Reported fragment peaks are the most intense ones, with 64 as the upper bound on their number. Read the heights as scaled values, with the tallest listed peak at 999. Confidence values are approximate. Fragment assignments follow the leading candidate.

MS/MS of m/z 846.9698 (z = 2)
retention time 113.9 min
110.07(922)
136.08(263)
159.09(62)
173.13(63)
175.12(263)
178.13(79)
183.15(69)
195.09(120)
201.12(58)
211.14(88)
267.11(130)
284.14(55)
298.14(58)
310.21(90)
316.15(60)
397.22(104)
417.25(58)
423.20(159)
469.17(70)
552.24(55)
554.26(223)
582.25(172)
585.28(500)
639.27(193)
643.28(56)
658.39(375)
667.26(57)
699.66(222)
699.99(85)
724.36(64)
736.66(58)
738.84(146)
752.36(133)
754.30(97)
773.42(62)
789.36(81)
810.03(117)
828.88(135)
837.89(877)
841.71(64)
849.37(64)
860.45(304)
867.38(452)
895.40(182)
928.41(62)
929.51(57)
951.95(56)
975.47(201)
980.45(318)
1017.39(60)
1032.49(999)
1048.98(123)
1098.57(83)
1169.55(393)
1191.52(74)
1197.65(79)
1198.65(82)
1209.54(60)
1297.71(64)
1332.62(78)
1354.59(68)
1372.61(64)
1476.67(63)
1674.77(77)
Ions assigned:
1098.57: y11
1197.65: y12 +V
284.14: b2 +WP
397.22: b3 +I
159.09: Imm-W
1198.65: y12 isotope
Interpretation: WPIVVAEGEGQGPLIK
Probability correct: 90%
Not ruled out: n/a
Modifications: none | Theoretical neutral mass: 1691.9247 Da | Precursor error: +0.2 ppm | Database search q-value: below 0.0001 | Protein: Transmembrane protein 132B (Tmem132b, F7BAB2) | Location: 748-763 | Taxon: Mus musculus | Precursor neutral mass: 1691.925 Da | Residues whose order the peaks leave open: W1-P2, A6-K16

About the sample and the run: The sample analysed here came from Mus musculus. Label-free quantitative proteomics of integral membrane fractions from brain and other organs of adult wild-type mice, used to compare the abundance of calcium transport systems (PMCA, NCX, SERCA) across tissues. There is one run per tissue. Sample details: genotype: wild type; material: forebrain; extract: integral membrane fraction (carbonate-extracted); time: adult. The peptides come from proteins digested with trypsin.